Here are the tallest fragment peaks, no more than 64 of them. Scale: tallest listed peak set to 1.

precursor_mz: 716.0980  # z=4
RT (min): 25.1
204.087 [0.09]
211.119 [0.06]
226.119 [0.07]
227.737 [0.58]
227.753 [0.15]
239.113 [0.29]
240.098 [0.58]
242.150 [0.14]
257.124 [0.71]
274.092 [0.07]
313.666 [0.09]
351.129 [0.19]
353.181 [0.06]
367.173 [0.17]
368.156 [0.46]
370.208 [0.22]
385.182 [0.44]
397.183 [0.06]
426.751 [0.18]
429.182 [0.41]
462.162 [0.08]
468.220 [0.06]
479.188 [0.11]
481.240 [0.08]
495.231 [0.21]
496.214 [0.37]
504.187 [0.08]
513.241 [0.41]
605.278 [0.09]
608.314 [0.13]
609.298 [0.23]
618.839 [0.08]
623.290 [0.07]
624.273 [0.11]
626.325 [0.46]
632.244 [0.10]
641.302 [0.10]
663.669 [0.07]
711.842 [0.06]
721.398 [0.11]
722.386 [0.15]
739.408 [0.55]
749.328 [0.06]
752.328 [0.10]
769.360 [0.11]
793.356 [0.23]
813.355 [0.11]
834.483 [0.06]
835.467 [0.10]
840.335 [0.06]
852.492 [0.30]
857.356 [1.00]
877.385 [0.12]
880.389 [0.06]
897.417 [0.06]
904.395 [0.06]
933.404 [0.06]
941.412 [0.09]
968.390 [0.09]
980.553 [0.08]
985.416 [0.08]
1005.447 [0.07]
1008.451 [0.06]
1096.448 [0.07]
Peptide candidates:
* QQQQLLIQQQQQQQQQPQQNHM(+15.99)S	99%
Modifications: oxidation on M22; Elemental formula: C116H189N41O42S; Theoretical neutral mass: 2860.3635 Da; Error: -0.2 ppm; Explained intensity: 77%; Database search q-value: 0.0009; Order taken from the database: P17-Q18, N20-S23
Annotated peaks:
| m/z | ion |
|---|---|
| 226.12 | internal-QP |
| 239.11 | b2-H2O |
| 240.10 | b2-NH3 |
| 242.15 | internal-QL |
| 257.12 | b2 |
| 367.17 | b3-H2O |
| 368.16 | b3-NH3 |
| 370.21 | internal-QQL |
| 385.18 | b3 |
| 397.18 | y7-CH4SO++ |
| 429.18 | y7++ |
| 468.22 | internal-PQQN |
| 495.23 | b4-H2O |
| 496.21 | b4-NH3 |
| 504.19 | y4 |
| 513.24 | b4 |
| 605.28 | internal-PQQNH |
| 608.31 | b5-H2O |
| 609.30 | b5-NH3 |
| 626.33 | b5 |
| 632.24 | y5 |
| 711.84 | p-NH3++++ |
| 721.40 | b6-H2O |
| 722.39 | b6-NH3 |
| 739.41 | b6 |
| 749.33 | y12++ |
| 793.36 | y7-CH4SO |
| 813.36 | y13++ |
| 834.48 | b7-H2O |
| 835.47 | b7-NH3 |
| 840.34 | y7-NH3 |
| 852.49 | b7 |
| 857.36 | y7 |
| 877.39 | y14++ |
| 941.41 | y15++ |
| 968.39 | y8-NH3 |
| 980.55 | b8 |
| 985.42 | y8 |
| 1005.45 | y16++ |
| 1096.45 | y9-NH3 |

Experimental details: Protease used: trypsin. Tandem mass spectra were obtained by HCD.